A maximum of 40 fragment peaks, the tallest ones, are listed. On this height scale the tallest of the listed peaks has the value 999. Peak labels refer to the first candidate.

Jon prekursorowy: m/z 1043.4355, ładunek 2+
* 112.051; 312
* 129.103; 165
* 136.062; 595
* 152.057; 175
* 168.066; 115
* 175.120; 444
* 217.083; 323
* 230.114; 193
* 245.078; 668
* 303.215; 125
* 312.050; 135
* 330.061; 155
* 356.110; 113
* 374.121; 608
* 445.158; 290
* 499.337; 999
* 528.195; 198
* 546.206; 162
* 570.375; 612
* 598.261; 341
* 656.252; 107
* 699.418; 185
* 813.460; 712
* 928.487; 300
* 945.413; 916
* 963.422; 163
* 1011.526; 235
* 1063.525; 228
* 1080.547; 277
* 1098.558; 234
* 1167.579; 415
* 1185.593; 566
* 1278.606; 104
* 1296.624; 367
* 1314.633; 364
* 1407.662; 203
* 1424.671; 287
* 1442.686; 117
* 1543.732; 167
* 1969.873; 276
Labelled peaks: y1 = 175.120, y2 = 303.215, y4 = 499.337, y5 = 570.375, y6 = 699.418, y7 = 813.460, y8 = 928.487, b2 = 245.078, b3 = 374.121, b4 = 445.158, b5 = 546.206, y9-H3PO4 = 1011.526, y10-H3PO4 = 1098.558, y11-H3PO4 = 1185.593, y12-H3PO4 = 1314.633, y13-H3PO4 = 1442.686, y14-H3PO4 = 1543.732, b3-H2O = 356.110, b5-H2O = 528.195, b6-H2O = 656.252, a2 = 217.083, internal TQ = 230.114
Rank 1: DEEATQESST[Phospho]DNEAPVKR, medium; alternatively DEEATQESS[Phospho]TDNEAPVKR, very low
The site of the modification is ambiguous.
Precursor neutral mass: 2084.856 Da

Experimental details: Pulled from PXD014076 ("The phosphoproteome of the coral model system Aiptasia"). The sample originates from Exaiptasia diaphana. Sample conditions: material: whole anemones; extract: TiO2 phosphopeptide enrichment after high pH fractionation. enzyme=trypsin. Peaks come from MaxQuant's processed lists, in which most multiply charged fragments are given as 1+.